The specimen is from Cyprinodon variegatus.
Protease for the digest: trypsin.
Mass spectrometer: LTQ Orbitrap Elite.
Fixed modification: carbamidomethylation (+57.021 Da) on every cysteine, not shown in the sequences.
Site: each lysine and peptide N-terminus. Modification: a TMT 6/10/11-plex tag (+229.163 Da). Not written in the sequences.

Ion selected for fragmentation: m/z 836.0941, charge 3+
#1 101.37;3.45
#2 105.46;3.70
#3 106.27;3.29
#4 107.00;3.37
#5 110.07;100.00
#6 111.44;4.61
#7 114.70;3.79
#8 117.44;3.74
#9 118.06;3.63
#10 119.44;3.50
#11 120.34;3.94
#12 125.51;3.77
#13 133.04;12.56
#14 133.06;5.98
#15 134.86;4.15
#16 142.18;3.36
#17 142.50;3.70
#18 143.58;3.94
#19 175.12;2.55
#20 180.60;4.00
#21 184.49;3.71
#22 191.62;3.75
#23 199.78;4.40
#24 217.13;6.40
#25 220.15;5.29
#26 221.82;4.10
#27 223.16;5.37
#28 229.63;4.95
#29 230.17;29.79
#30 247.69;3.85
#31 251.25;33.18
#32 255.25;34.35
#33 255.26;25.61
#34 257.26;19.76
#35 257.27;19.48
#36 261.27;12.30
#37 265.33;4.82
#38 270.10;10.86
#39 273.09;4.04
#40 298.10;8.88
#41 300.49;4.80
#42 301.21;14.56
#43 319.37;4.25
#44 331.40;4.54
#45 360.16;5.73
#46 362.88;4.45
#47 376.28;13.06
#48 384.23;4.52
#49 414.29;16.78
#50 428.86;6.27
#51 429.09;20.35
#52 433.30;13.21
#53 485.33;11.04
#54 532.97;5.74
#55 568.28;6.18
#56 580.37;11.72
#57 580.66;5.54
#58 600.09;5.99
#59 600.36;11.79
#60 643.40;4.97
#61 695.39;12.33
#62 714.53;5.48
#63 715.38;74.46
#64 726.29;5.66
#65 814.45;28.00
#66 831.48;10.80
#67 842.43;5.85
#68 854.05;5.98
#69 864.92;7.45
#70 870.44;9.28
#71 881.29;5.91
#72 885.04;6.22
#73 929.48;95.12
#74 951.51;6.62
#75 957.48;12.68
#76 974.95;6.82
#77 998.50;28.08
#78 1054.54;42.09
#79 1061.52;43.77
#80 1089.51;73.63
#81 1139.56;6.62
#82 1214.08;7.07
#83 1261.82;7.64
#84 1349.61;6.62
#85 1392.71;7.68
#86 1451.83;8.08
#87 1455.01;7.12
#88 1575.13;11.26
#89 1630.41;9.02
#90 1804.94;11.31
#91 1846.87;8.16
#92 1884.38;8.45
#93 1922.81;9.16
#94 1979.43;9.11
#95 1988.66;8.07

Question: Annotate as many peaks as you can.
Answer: {"y1 +K": 376.28, "y2 +G": 433.30, "y3 +F": 580.37, "y4 +D": 695.39, "y6 +FD": 957.48, "y7 +P": 1054.54, "b1 +A": 301.21, "b2 +L": 414.29, "b3 +A": 485.33, "b4 +D": 600.36, "b5 +D": 715.38, "b6 +V": 814.45, "b7 +D": 929.48, "b8 +C": 1089.51, "a8": 1061.52, "int CH-CO": 270.10, "int CH": 298.10, "int PFD": 360.16, "imm H": 110.07, "imm C(cam)": 133.04, "tag ion": 230.17}

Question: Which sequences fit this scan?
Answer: ALADDVDCHIIPFDDFGK
Est. probability: 0.99

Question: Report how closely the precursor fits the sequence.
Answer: That is an error of -0.4 ppm, since the calculated m/z is 836.0945.

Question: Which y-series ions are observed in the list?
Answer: y1, y2, y3, y4, y6 and y7.

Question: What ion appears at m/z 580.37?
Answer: Assignment for m/z 580.37: y3, i.e. the last 3 residues (FGK), charge 1+.